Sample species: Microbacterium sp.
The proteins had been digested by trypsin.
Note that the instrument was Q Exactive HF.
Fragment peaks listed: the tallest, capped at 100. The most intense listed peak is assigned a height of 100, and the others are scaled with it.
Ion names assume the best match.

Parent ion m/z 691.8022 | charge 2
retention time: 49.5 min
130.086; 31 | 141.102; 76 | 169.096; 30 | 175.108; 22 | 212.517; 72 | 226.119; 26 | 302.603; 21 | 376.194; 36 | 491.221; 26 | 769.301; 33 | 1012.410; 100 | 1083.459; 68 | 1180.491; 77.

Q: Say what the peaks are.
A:
- y9, 1012.410
- y11, 1180.491
- internal-PA-CO, 141.102
- y10, 1083.459
- y4, 376.194
- y7, 769.301
- internal-PA, 169.096
- internal-PAG, 226.119
- y5, 491.221
- a2, 175.108

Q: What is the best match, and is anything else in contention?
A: TTPAGWYDDGSGR (0.99)

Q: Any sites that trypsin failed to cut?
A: No missed cleavages.

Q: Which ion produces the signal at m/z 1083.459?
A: At m/z 1083.459 the ion is y10, which denotes the last 10 residues (AGWYDDGSGR), charge 1+.

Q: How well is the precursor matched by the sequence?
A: By calculation the m/z is 691.8022, which means an error of 0.0 ppm.